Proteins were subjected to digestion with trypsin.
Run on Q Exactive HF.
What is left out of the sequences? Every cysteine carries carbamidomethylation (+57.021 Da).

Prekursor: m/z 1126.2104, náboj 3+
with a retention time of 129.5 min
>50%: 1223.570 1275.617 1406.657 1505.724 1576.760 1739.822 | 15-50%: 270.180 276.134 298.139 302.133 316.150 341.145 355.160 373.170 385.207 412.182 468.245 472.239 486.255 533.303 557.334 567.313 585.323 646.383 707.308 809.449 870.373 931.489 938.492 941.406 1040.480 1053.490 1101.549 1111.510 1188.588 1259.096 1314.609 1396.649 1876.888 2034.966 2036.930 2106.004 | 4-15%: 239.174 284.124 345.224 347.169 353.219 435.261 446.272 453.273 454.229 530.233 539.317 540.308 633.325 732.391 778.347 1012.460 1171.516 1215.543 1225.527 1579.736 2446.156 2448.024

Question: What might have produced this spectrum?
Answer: GLVDSLFQAPQDAGTHYAVMSSYEYLSTGLR
Estimated confidence: 99%
Lower-ranked matches: none

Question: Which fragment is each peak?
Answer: 270.180: b3, 276.134: int FQ, 284.124: int VDS-H2O, 298.139: int DSL-H2O, 302.133: int VDS, 316.150: int DSL, 341.145: int PQD, 345.224: y3, 347.169: int FQA, 385.207: b4, 412.182: int APQD, 446.272: y4, 454.229: b5-H2O, 472.239: b5, 533.303: y5, 567.313: b6-H2O, 585.323: b6, 646.383: y6, 732.391: b7, 809.449: y7, 931.489: b9, 938.492: y8, 1053.490: y19++, 1101.549: y9, 1188.588: y10, 1223.570: y22++, 1259.096: y23++, 1275.617: y11, 1314.609: y24-NH3++, 1396.649: y25++, 1406.657: y12, 1505.724: y13, 1576.760: y14, 1739.822: y15, 1876.888: y16, 2034.966: y18, 2106.004: y19

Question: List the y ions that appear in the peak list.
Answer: y3, y4, y5, y6, y7, y8, y9, y10, y11, y12, y13, y14, y15, y16, y18, y19, y22, y23 and y25.

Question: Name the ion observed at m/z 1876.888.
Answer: The ion y16 gives the peak at m/z 1876.888; it corresponds to the last 16 residues (HYAVMSSYEYLSTGLR), charge 1+.